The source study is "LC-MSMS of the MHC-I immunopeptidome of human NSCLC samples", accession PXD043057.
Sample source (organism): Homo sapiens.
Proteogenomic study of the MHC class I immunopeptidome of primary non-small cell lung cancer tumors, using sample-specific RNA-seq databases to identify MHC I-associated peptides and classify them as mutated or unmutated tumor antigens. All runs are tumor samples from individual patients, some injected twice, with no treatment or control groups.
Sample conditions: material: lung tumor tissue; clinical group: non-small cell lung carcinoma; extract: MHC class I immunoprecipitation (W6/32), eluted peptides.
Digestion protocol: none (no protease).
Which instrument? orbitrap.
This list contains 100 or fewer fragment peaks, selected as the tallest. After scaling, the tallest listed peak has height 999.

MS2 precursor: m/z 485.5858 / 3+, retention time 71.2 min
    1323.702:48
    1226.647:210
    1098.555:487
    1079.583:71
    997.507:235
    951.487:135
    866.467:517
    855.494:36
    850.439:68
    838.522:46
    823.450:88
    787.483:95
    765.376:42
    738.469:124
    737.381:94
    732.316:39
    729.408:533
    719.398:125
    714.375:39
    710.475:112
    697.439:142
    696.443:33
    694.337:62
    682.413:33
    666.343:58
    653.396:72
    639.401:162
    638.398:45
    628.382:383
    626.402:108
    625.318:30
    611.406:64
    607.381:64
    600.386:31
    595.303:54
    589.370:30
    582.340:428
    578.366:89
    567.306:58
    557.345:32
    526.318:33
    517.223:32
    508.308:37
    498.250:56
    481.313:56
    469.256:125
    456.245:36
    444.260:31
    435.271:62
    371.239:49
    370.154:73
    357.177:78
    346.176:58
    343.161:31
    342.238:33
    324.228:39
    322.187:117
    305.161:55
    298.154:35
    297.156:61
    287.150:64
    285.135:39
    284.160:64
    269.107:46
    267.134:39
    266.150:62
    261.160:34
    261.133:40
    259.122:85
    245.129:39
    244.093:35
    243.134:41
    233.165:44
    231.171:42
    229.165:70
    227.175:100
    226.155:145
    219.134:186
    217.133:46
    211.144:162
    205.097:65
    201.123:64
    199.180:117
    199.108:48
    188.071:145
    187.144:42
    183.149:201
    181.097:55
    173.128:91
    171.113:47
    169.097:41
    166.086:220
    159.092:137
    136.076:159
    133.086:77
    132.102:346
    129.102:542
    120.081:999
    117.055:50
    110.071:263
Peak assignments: 166.086 (y1) | 322.187 (y2) | 469.256 (y3) | 582.340 (y4) | 729.408 (y5) | 866.467 (y6) | 997.507 (y7) | 1098.555 (y8) | 1226.647 (y9) | 1323.702 (y10) | 305.161 (y2-NH3) | 370.154 (internal TMH) | 498.250 (internal KTMH) | 517.223 (internal TMHF) | 595.303 (internal PKTMH) | 110.071 (H immonium) | 120.081 (F immonium)
ID: MPKTMHFLFRF
Match confidence: very strong, 99%
Mods: none
Chemical formula: C70H103N17O13S2
Theoretical neutral mass: 1453.7363 Da
Precursor error: -0.5 ppm
Explained intensity: 39%
From protein: Peptidyl-prolyl cis-trans isomerase FKBP7 (FKBP7, Q9Y680)
Position in protein: 1-11
Protein's organism: Homo sapiens
Neutral mass: 1453.736 Da
Residues whose order the peaks leave open: none